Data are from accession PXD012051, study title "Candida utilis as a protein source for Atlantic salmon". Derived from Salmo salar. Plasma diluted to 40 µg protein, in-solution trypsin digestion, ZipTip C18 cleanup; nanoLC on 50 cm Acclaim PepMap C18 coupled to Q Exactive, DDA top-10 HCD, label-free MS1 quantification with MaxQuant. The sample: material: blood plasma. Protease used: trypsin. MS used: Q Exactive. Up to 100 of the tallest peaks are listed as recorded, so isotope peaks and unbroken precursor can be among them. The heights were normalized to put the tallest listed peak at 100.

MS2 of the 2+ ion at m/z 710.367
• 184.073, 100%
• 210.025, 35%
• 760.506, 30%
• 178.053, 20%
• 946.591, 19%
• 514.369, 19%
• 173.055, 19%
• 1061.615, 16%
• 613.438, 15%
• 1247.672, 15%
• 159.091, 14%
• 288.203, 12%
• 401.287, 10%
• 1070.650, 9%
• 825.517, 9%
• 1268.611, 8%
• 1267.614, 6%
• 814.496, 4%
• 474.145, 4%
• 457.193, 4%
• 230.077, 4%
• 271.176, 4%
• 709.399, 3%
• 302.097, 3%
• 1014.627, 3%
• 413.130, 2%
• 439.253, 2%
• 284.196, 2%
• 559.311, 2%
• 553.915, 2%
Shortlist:
- [Carbamyl]-EGEDWFVLILR, 90%
Modified residues: carbamylation on the N-terminus; Formula: C66H98N16O19; Protein: Sex hormone-binding globulin (shbg, A0A1S3N6W1); Precursor neutral mass: 1418.719 Da; Stretches of unproven order: L10-R11
Fragment annotation: immonium W (159.091), b(1)+ (173.055), b(2)+ (230.077), y(2)-NH3+ (271.176), y(2)+ (288.203), int(GED) (302.097), y(3)+ (401.287), b(4)+ (474.145), y(4)+ (514.369), y(5)+ (613.438), y(6)+ (760.506), y(7)+ (946.591), y(8)+ (1061.615), y(10)+ (1247.672)